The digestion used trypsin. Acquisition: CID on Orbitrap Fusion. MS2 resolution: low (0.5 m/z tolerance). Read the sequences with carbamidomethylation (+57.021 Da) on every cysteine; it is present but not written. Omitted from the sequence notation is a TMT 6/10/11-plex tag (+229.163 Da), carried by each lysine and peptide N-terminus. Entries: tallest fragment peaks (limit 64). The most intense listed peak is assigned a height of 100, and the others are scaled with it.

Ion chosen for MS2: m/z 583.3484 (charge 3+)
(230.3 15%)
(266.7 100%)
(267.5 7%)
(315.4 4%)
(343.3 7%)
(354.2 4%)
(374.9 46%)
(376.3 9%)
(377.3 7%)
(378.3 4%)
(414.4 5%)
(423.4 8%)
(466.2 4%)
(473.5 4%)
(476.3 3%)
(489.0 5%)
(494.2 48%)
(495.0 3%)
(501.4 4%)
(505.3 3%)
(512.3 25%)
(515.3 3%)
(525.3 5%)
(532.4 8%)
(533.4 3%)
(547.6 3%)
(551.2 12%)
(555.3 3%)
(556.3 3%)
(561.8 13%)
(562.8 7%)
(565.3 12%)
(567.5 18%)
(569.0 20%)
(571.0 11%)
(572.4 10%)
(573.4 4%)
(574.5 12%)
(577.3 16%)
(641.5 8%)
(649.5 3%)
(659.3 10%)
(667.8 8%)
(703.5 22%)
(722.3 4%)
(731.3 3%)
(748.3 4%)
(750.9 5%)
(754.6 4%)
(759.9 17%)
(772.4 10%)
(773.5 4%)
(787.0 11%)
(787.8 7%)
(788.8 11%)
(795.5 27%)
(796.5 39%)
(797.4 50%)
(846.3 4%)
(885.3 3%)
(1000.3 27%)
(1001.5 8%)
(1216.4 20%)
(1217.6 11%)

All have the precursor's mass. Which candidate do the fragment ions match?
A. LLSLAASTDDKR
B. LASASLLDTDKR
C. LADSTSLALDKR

B
Matching the b and y ions to the spectrum gives 7 for A, 17 for B and 8 for C.

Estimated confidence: 99%
Peak identities: 532.4 y2 | 266.7 y2^2 | 748.3 y4 | 374.9 y4^2 | 667.8 y10^2 | 703.5 y11^2 | 572.4 b4 | 659.3 b5 | 772.4 b6 | 885.3 b7 | 1000.3 b8 | 551.2 b9^2 | 1216.4 b10 | 515.3 y2-17 | 731.3 y4-17 | 846.3 y5-17 | 577.3 precursor-18^3 | 533.4 y2 M+1 | 573.4 b4 M+1 | 773.5 b6 M+1 | 1001.5 b8 M+1 | 1217.6 b10 M+1